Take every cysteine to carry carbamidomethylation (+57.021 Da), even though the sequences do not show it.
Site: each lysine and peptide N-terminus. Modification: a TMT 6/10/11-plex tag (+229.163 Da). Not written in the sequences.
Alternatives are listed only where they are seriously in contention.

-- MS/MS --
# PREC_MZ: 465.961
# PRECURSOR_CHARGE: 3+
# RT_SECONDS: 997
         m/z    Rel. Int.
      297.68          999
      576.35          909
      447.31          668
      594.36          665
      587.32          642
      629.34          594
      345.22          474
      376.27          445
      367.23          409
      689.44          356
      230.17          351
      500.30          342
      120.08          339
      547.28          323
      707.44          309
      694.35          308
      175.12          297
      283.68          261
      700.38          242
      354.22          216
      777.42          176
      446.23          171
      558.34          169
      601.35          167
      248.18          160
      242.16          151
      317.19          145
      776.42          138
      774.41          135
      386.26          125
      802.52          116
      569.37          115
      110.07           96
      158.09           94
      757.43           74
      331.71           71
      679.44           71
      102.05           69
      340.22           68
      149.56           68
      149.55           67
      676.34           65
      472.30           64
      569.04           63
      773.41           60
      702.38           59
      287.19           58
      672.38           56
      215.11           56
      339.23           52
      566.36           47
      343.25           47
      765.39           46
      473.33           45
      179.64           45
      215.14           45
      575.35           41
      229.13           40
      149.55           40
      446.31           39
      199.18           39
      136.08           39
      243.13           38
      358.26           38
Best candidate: HVQLLEAK, near certain
Modifications: only the fixed ones
Monoisotopic mass: 1394.8651 Da
Explained intensity: 51%
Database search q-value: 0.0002
Source protein: DUF3835 domain-containing protein (CTHT_0060770, G0SF46)
Residues: 22-29
Organism: Chaetomium thermophilum
Stretches of unproven order: V2-Q3
Ion assignments: 102.05 -> E immonium | 110.07 -> H immonium | 215.14 -> int LE-CO | 230.17 -> intact tag | 243.13 -> int LE | 297.68 -> b3^2 | 339.23 -> a1 | 345.22 -> y4^2 | 354.22 -> b4^2 | 358.26 -> y1-H2O | 367.23 -> b1 | 376.27 -> y1 | 447.31 -> y2 | 558.34 -> y3-H2O | 566.36 -> a3 | 576.35 -> y3 | 594.36 -> b3 | 679.44 -> a4 | 689.44 -> y4 | 707.44 -> b4 | 802.52 -> y5

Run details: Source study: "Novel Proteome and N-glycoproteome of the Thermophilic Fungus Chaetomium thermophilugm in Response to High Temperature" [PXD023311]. Species sampled: Thermochaetoides thermophila. Experimental condition: strain: CGMCC 3.17990; material: mycelium; medium: CCM medium; time: 3 days growth; temperature: 30, 50 and 55 °C mixed in one TMT set; fraction: 10. Proteins were cut into peptides with trypsin. The instrument was Q Exactive Plus, and the fragmentation method was HCD.